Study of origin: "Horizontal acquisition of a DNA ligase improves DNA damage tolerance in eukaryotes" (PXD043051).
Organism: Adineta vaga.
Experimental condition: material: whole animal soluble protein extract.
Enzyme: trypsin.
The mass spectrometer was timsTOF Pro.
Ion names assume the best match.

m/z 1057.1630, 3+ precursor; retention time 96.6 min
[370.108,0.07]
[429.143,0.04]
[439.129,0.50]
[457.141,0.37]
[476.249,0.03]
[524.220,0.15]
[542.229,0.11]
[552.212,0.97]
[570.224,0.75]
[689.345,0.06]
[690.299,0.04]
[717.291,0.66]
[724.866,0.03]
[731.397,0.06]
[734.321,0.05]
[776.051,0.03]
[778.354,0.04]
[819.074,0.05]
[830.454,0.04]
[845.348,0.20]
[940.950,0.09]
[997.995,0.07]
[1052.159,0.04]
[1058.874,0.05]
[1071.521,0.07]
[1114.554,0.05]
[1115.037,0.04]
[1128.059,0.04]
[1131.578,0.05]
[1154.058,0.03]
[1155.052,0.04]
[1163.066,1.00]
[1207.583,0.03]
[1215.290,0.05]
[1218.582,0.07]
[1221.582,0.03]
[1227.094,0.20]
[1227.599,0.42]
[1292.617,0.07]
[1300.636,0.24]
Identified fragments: 370.108 = b3 | 429.143 = a4 | 439.129 = b4-H2O | 457.141 = b4 | 476.249 = internal SLFQ | 542.229 = a5 | 552.212 = b5-H2O | 570.224 = b5 | 689.345 = y12 2+ | 717.291 = b6 | 724.866 = y13 2+ | 845.348 = b7 | 940.950 = y17 2+ | 1114.554 = y20 2+ | 1154.058 = y21-H2O 2+ | 1163.066 = y21 2+ | 1207.583 = y10 | 1218.582 = y22-NH3 2+ | 1227.094 = y22 2+ | 1227.599 = y22 2+ isotope | 1300.636 = y23 2+
Sequence: C[Pyro-carbamidomethyl]PESLFQPSFLGM[Oxidation]EVAGIHETTFNSIMK [35%]
Precursor neutral mass: 3168.467 Da